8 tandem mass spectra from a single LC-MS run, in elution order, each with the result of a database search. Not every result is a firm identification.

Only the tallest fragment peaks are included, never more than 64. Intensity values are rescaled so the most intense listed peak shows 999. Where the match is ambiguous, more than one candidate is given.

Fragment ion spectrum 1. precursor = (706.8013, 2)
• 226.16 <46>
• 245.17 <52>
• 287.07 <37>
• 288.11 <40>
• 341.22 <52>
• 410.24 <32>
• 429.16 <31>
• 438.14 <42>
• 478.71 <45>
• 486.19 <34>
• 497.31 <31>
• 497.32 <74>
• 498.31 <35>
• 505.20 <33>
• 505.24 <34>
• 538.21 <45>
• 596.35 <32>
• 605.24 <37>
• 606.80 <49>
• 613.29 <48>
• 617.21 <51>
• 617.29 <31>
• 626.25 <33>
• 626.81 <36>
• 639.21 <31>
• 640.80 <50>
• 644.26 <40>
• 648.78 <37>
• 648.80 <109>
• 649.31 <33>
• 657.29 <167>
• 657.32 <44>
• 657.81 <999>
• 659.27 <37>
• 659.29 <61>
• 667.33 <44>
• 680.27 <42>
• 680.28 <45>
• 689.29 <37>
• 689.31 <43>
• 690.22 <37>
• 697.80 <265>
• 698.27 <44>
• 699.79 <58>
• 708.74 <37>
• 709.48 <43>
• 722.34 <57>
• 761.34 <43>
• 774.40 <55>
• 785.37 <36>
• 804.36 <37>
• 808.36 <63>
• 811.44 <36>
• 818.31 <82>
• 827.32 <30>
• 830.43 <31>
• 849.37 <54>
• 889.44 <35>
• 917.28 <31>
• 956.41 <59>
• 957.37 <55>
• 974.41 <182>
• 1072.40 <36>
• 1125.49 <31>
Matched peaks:
341.22 → y3
410.24 → y4-H2O
639.21 → b5
657.81 → p-H3PO4²⁺
697.80 → p-H2O²⁺
774.40 → y8
889.44 → y9
974.41 → b10-H3PO4
1072.40 → b10
Top hit: RAS[+79.9663]EDTTSGSPPK (prob. 65%) / RASEDTTSGS[+79.9663]PPK (prob. 20%)

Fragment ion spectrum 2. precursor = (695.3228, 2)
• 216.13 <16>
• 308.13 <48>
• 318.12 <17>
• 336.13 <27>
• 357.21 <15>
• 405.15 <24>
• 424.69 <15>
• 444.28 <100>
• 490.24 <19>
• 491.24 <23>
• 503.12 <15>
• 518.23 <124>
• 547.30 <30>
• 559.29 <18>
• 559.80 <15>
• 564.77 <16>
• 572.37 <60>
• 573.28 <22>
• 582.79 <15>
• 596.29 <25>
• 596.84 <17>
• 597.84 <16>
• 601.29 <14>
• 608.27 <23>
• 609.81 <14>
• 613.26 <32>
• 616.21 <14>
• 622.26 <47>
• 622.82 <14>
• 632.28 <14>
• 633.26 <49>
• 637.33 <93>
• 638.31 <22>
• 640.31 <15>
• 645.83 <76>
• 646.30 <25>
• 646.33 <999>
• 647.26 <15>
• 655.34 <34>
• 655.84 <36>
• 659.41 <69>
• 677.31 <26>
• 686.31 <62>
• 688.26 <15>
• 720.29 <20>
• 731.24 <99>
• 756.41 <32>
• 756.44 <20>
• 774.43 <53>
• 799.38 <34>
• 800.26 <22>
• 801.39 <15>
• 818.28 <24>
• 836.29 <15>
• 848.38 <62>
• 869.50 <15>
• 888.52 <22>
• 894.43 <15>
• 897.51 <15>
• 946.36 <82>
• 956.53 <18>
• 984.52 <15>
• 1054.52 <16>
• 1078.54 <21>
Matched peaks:
216.13 → int(SK)
308.13 → a3
318.12 → b3-H2O
336.13 → b3
405.15 → b4-H3PO4
424.69 → b8-H3PO4²⁺
444.28 → y4
503.12 → b4
518.23 → b5-H3PO4
547.30 → y10-H3PO4²⁺
572.37 → y5
573.28 → b11-H3PO4²⁺
596.29 → y10²⁺
613.26 → b11-H2O²⁺
616.21 → b5
622.26 → b11²⁺
633.26 → b6-H3PO4
646.33 → p-H3PO4²⁺
659.41 → y6
686.31 → p-H2O²⁺
720.29 → b7-H3PO4
731.24 → b6
756.41 → y7-H2O
774.43 → y7
800.26 → b7-H2O
818.28 → b7
848.38 → b8-H3PO4
869.50 → y8-H2O
946.36 → b8
956.53 → y9-H3PO4
1054.52 → y9
Top hit: [-17.0265]-QSHS[+79.9663]LDSKPTVK (prob. 99%)

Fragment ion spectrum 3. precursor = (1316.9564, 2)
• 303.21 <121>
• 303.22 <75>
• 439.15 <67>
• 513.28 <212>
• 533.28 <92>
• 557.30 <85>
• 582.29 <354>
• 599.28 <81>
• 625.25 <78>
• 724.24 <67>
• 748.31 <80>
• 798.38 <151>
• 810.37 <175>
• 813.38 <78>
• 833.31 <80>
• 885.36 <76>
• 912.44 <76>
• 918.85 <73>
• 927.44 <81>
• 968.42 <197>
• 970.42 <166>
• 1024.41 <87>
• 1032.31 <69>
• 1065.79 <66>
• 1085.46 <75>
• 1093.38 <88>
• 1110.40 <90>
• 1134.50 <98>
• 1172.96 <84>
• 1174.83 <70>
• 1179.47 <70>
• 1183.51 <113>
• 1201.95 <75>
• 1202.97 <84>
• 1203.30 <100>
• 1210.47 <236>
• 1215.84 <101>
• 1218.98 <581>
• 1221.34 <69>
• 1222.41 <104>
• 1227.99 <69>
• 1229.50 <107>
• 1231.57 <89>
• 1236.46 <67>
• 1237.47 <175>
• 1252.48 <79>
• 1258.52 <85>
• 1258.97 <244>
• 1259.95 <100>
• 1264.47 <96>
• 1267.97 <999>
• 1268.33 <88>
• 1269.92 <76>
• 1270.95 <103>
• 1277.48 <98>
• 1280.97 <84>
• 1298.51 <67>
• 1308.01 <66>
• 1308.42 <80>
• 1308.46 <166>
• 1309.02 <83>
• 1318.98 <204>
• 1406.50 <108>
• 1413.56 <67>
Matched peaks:
303.22 → y2
513.28 → b4
582.29 → b5-H3PO4
810.37 → y6
1267.97 → p-H3PO4²⁺
1298.51 → y10
1308.46 → p-NH3²⁺
1413.56 → y11
Top hit: RQIDS[+79.9663]S[+79.9663]EEDDDEEDYDNDKR (prob. 90%)

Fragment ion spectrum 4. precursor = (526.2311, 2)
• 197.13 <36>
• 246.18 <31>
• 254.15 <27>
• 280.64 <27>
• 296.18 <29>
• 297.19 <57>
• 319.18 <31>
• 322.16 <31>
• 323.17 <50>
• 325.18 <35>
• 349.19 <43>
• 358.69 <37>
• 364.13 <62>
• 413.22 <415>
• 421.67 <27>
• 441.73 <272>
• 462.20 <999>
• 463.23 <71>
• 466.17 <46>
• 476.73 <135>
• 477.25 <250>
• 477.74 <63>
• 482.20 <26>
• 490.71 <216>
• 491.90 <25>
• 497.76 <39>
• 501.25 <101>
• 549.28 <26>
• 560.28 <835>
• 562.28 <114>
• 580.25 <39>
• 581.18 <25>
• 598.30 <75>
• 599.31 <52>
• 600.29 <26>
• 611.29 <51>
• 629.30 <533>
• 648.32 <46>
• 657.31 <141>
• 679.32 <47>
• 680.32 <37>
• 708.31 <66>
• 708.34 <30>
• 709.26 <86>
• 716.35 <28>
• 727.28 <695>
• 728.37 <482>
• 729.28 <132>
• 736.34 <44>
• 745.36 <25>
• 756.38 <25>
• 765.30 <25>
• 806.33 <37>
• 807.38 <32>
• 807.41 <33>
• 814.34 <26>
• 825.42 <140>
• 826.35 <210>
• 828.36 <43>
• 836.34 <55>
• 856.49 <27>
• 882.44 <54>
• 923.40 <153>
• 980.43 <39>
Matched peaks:
246.18 → y2
280.64 → y5²⁺
297.19 → a4
325.18 → b4
413.22 → y8-H3PO4²⁺
441.73 → y9-H3PO4²⁺
462.20 → y8²⁺
463.23 → y4
477.25 → p-H3PO4²⁺
482.20 → y9-NH3²⁺
490.71 → y9²⁺
560.28 → y5
629.30 → y6-H3PO4
708.31 → b8-H3PO4
709.26 → y6-H2O
727.28 → y6
728.37 → y7-H3PO4
807.38 → b9-H3PO4
825.42 → y8-H3PO4
826.35 → y7
882.44 → y9-H3PO4
923.40 → y8
980.43 → y9
Top hit: AGPVS[+79.9663]PGC[+57.0215]VK (prob. 99%)

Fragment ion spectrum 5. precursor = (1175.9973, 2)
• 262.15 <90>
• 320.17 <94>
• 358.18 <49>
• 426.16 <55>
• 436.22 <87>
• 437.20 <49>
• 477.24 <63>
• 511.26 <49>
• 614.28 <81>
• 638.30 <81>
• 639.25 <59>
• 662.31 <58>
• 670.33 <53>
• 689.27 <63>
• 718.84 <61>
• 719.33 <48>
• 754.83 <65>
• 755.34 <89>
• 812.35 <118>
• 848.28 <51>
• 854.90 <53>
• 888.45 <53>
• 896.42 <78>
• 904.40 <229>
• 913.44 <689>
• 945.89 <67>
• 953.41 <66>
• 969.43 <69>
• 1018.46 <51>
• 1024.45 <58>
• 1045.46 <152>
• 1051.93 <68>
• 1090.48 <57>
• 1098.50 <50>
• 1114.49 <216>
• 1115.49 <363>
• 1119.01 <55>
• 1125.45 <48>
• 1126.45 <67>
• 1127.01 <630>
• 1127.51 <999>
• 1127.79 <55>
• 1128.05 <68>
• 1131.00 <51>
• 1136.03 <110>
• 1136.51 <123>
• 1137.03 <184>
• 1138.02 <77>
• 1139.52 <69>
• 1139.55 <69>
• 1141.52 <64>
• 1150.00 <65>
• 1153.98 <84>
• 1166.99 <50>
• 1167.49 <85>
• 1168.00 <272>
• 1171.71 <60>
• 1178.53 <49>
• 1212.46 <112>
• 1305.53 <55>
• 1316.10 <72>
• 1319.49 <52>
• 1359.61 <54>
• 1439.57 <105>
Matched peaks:
262.15 → y2
436.22 → y4
662.31 → y6
719.33 → y7
854.90 → y16-H3PO4²⁺
896.42 → y9-NH3
913.44 → y9
1024.45 → y10-H2O
1045.46 → b9
1051.93 → y19-H2O²⁺
1114.49 → b10-H3PO4
1127.01 → p-H3PO4²⁺
1127.51 → p-H3PO4²⁺+i
1139.55 → y11
1166.99 → p-H2O²⁺
1167.49 → p-NH3²⁺
1212.46 → b10
Top hit: TEAQDLC[+57.0215]RAS[+79.9663]PEPPGPESSSR (prob. 85%)

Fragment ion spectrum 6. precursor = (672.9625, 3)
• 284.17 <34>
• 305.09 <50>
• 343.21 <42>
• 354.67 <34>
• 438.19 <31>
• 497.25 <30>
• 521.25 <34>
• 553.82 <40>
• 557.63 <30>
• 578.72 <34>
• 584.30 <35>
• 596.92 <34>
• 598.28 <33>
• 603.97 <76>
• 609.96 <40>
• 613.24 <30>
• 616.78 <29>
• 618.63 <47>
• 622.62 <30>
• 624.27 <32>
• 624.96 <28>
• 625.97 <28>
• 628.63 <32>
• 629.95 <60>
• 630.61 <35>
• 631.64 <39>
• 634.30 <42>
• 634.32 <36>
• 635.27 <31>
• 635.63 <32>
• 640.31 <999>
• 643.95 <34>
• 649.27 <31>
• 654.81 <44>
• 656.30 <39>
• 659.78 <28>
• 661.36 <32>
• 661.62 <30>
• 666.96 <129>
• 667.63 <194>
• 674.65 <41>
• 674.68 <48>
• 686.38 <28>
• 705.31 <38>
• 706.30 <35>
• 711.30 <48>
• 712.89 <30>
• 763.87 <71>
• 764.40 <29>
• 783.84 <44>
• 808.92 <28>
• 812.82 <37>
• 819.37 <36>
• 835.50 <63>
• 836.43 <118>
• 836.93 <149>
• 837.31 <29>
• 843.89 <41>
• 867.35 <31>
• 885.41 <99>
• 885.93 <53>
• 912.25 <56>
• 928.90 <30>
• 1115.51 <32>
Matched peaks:
284.17 → y2
305.09 → b3
497.25 → int(ENRP)
640.31 → p-H3PO4³⁺
666.96 → p-H2O³⁺
686.38 → y11²⁺
764.40 → y13-H3PO4²⁺
835.50 → y7
836.43 → y15-H3PO4²⁺
836.93 → y15-H3PO4²⁺+i
867.35 → b15²⁺
885.41 → y15²⁺
912.25 → b8
Top hit: SC[+57.0215]GSS[+79.9663]SHENRPLDLLHK (prob. 50%) / SC[+57.0215]GSSS[+79.9663]HENRPLDLLHK (prob. 45%)

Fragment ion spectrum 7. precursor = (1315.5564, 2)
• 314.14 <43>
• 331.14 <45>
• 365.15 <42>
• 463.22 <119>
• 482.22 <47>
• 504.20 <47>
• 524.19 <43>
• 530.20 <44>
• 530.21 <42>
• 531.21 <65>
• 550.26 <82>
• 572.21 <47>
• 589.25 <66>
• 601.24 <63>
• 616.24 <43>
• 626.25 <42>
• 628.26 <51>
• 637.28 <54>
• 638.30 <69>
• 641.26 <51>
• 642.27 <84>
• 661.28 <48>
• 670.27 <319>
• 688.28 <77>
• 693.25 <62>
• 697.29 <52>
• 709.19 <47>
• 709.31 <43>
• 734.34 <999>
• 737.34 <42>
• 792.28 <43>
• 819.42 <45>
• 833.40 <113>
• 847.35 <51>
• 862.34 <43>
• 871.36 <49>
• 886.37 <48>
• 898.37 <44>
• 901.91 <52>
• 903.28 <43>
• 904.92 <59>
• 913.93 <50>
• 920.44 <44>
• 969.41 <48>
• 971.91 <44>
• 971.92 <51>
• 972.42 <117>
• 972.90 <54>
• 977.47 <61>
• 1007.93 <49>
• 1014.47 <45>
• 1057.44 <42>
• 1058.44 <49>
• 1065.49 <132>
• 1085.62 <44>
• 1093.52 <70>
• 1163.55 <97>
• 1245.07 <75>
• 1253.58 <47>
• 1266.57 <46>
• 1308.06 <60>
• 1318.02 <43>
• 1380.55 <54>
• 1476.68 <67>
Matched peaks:
314.14 → int(PSE)
463.22 → y5
530.21 → b5
550.26 → y6
637.28 → y7
670.27 → b7-H2O
688.28 → b7
734.34 → y8
833.40 → y9
886.37 → b9
920.44 → y10
969.41 → b10-H2O
971.92 → y20²⁺
972.42 → y20²⁺+i
977.47 → y11
1163.55 → y13
1266.57 → p-H3PO4²⁺
1380.55 → b13
1476.68 → y16
Top hit: SPSEESAPTTS[+79.9663]PESVSGSVPSSGSSGR (prob. 70%) / SPSEESAPTT[+79.9663]SPESVSGSVPSSGSSGR (prob. 15%) / SPSEESAPTTSPES[+79.9663]VSGSVPSSGSSGR (prob. 5%) / SPSEESAPT[+79.9663]TSPESVSGSVPSSGSSGR (prob. 5%)

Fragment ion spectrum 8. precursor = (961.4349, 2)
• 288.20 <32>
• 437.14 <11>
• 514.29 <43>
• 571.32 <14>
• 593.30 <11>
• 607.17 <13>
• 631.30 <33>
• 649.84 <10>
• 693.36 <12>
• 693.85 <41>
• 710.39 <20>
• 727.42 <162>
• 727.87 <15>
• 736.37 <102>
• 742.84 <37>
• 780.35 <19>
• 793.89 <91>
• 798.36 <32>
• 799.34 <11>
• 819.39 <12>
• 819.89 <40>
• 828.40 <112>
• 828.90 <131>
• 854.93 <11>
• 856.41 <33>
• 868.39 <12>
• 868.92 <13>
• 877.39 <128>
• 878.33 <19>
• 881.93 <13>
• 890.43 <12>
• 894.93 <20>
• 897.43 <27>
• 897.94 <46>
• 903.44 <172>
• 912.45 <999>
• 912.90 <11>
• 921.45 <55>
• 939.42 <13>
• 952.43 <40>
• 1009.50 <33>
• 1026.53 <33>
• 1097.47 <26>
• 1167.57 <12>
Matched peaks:
288.20 → y2
514.29 → y4
607.17 → b6-H2O
710.39 → y6-NH3
727.42 → y6
727.87 → y14-NH3²⁺
736.37 → y14²⁺
793.89 → y15²⁺
798.36 → b9-H3PO4
828.40 → y16-H3PO4²⁺
828.90 → y16-H3PO4²⁺+i
868.39 → y16-H2O²⁺
877.39 → y16²⁺
912.45 → p-H3PO4²⁺
952.43 → p-H2O²⁺
1009.50 → y9-NH3
1026.53 → y9
1097.47 → b12-H3PO4
1167.57 → y11-NH3
Top hit: APS[+79.9663]DSSLGTPSDGRPELR (prob. 90%)

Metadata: Taxon: Homo sapiens. Cleaved with trypsin. Recorded on autoflex.